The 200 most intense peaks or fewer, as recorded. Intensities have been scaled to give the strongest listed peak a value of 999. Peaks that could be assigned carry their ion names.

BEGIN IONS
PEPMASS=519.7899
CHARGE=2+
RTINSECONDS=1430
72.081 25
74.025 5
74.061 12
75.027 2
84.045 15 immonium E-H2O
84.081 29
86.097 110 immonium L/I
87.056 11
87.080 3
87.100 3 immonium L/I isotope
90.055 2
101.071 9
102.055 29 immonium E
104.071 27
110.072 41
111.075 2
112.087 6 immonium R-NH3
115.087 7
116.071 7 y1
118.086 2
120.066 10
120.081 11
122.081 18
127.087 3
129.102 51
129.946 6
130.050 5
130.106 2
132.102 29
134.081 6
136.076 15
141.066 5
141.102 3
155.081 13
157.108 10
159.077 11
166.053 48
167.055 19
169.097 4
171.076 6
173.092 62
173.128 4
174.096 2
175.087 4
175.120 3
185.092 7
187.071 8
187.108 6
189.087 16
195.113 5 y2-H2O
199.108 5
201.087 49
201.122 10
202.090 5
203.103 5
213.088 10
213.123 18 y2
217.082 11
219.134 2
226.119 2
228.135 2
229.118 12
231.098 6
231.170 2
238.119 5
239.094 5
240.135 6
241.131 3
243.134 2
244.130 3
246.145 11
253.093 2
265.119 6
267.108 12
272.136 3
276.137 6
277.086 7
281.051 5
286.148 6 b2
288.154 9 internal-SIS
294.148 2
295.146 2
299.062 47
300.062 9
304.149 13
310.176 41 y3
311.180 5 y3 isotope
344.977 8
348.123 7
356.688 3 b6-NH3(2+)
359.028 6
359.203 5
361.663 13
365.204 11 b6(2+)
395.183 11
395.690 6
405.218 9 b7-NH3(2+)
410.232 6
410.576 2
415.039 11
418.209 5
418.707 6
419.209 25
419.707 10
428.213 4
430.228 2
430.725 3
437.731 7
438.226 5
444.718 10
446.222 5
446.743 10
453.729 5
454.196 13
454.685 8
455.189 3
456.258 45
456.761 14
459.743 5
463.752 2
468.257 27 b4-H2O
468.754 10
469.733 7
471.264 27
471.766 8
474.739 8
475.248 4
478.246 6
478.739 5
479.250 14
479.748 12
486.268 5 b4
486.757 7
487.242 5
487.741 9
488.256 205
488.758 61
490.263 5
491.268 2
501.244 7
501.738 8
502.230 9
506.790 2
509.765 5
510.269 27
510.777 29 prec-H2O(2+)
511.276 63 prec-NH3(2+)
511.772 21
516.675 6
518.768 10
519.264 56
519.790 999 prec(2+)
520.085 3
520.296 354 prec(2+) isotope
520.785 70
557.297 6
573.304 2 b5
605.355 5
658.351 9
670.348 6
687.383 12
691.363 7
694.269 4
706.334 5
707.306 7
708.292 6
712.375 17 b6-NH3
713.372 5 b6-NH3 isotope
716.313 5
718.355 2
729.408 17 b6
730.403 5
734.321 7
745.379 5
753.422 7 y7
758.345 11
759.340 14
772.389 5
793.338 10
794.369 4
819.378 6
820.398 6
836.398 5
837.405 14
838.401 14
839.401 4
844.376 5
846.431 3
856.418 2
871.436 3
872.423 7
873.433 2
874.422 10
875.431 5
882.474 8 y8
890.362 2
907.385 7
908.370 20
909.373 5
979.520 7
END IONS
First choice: RESISRPPP
Confidence: 0.90
Mods: none
Molecular formula: C44H75N15O14
Precursor error: +3.3 ppm
Matched intensity: 48%
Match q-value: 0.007
Taxon: Homo sapiens
Order not shown by the fragments: S3-I4
Likely also present: AEM[Oxidation]KSTENL [z=2] - y1 132.102, b2 201.087, y2 246.145, b3 348.123, y6 691.363, b7 793.338, y7 838.401, b8 907.385

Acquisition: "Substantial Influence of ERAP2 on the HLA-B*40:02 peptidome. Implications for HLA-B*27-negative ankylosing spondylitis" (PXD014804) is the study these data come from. organism=Homo sapiens. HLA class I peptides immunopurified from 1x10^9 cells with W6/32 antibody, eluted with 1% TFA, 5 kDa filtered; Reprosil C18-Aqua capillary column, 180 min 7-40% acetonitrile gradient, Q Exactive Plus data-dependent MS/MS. Experimental condition: strain: HMy2.C1R transfected with HLA-B*40:02; material: B lymphoblastoid cells; extract: HLA class I-bound peptides (W6/32 immunoaffinity, acid elution). Keep in mind that nobody digested this sample with a protease before measuring it. Fragmentation = HCD.